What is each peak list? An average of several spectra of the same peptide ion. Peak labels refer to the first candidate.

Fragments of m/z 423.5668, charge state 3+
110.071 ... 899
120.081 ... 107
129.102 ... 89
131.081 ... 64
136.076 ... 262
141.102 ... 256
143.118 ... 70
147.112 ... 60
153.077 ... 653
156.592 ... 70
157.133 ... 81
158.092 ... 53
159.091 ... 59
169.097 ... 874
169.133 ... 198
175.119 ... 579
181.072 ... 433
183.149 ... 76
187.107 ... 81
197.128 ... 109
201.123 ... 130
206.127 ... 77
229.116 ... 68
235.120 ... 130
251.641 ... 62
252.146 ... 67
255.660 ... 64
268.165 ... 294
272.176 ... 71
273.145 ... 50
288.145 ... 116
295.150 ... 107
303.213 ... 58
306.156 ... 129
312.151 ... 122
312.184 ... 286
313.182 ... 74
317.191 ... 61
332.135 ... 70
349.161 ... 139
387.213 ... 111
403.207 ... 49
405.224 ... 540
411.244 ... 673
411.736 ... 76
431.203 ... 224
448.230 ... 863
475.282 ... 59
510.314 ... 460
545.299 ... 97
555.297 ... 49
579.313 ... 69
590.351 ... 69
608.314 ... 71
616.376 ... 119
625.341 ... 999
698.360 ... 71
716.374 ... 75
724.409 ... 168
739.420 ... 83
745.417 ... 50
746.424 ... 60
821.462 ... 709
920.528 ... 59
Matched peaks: [(175.119, "y1 +R"), (156.592, "y2++ +H"), (411.244, "y3 +V"), (206.127, "y3++"), (510.314, "y4 +V"), (255.660, "y4++"), (625.341, "y5 +D"), (724.409, "y6 +V"), (821.462, "y7 +P"), (920.528, "y8 +V"), (181.072, "b1 +[Carbamyl]-H"), (349.161, "b3 +PA"), (448.230, "b4 +V"), (273.145, "b5++ +P"), (158.092, "y1-NH3"), (295.150, "y2-NH3"), (608.314, "y5-NH3"), (153.077, "a1"), (141.102, "internal PA-CO"), (169.097, "internal PA"), (169.133, "internal VP-CO"), (197.128, "internal VP"), (268.165, "internal PAV"), (312.151, "internal PVD"), (579.313, "internal PAVPVD"), (110.071, "imm. H")]
Rank 1: [Carbamyl]-HPAVPVDVVHR
How sure: firm, 99%
Mods: carbamylation on the N-terminus
Chemical formula: C56H89N19O15
Calculated monoisotopic mass: 1267.6786 Da
Source protein: FKBP-type 22 kDa peptidyl-prolyl cis-trans isomerase (fklB, P0A9L3)
Position in protein: 50-60
Residues the ladder does not order: P2-A3

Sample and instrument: Biological source: Escherichia coli. Fragmentation by HCD.